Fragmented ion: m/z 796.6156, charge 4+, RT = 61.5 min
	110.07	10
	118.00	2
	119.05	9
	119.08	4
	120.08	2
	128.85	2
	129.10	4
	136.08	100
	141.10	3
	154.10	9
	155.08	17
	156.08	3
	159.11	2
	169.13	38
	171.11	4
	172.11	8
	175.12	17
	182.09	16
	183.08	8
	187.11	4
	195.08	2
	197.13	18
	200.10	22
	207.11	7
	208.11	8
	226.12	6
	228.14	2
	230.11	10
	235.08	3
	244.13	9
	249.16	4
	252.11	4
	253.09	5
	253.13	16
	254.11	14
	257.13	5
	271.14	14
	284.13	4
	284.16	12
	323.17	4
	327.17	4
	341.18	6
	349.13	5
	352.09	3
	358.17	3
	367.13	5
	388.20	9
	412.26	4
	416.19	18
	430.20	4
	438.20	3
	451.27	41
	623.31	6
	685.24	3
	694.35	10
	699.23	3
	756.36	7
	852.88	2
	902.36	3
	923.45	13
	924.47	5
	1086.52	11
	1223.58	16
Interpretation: QAAYPVSGVADSVAYDHNDHYTQAGDLYR (90%)
Elemental formula: C139H199N39O48
Precursor error: +0.1 ppm
Intensity explained: 76%
Bond coverage: 9 of 28
Protein's organism: Priestia megaterium
Observed mass: 3182.433 Da
Stretches of unproven order: Q1-A2, Y4-Y15, D16-D19, Y21-Q23, G25-D26, L27-Y28
Annotated peaks: imm. Y (136.08) | y3+ (451.27) | internal PV-CO (169.13) | b2+ (200.10) | internal PV (197.13) | b4-H2O+ (416.19) | y1+ (175.12) | b2-H2O+ (182.09) | y10+ (1223.58) | b3-H2O+ (253.13) | b3+ (271.14) | b3-NH3+ (254.11) | internal PVS (284.16) | y9+ (1086.52) | imm. H (110.07) | internal TQ (230.11) | y6+ (694.35) | internal VSG (244.13) | b2-NH3+ (183.08) | a2+ (172.11) | b8-H2O+ (756.36) | y5+ (623.31) | internal PVSG (341.18) | internal VSG-H2O (226.12) | internal QAG (257.13) | internal DH (253.09) | internal VS (187.11) | internal VA (171.11) | internal HN (252.11) | internal TQAG (358.17) | internal VS-CO (159.11) | y14++ (852.88) | internal GVA (228.14)

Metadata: Derived from Priestia megaterium NBRC 15308 = ATCC 14581. Sample conditions: strain: NBRC 15308 (ATCC 14581). Enzymatic digestion was performed using trypsin. Measured on Q Exactive.